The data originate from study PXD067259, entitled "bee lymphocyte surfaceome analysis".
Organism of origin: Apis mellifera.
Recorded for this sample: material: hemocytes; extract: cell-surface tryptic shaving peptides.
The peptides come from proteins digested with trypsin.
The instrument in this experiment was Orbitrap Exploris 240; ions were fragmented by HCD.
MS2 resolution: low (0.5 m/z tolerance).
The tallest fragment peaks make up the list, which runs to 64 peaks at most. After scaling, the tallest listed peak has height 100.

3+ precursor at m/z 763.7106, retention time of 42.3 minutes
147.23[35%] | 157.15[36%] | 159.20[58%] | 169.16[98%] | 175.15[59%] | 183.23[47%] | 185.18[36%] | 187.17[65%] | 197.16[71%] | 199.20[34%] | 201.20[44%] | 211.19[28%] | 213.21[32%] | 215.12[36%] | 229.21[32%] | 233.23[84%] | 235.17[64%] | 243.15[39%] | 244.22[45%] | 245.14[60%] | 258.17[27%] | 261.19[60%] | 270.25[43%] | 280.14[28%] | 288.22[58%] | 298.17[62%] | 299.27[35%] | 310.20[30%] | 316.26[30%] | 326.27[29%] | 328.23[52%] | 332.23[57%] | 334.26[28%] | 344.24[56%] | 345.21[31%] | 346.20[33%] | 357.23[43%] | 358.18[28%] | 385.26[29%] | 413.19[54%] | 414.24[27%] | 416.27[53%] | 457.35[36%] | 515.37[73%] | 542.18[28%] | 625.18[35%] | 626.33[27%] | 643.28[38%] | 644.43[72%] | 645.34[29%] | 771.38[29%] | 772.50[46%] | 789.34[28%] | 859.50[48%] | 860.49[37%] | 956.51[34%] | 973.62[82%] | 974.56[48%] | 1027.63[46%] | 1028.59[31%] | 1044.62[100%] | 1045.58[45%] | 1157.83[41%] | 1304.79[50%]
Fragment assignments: 175.15 y1 +R, 416.27 y3 +QL, 515.37 y4 +V, 258.17 y4++, 644.43 y5 +E, 772.50 y6 +Q, 859.50 y7 +S, 973.62 y8 +N, 1044.62 y9 +A, 1304.79 y11 +FI, 316.26 b2 +EW, 789.34 b6, 157.15 y1-H2O, 270.25 y2-H2O, 298.17 b2-H2O, 413.19 b3-H2O, 542.18 b4-H2O, 643.28 b5-H2O, 771.38 b6-H2O, 288.22 y2 or a2, 159.20 Imm-W, 645.34 y5 iso1, 974.56 y8 iso1, 1045.58 y9 iso1
Matches:
1) EWDETQPVFIANSQEVQLR (0.99)
PTMs: none; Theoretical neutral mass: 2288.1073 Da; Precursor error: +1.2 ppm; Intensity explained: 41%; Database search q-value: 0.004; Taxon: Apis mellifera; Neutral mass: 2288.110 Da; Residues the ladder does not order: E1-W2, D3-Q6, P7-V8, F9-I10, Q17-L18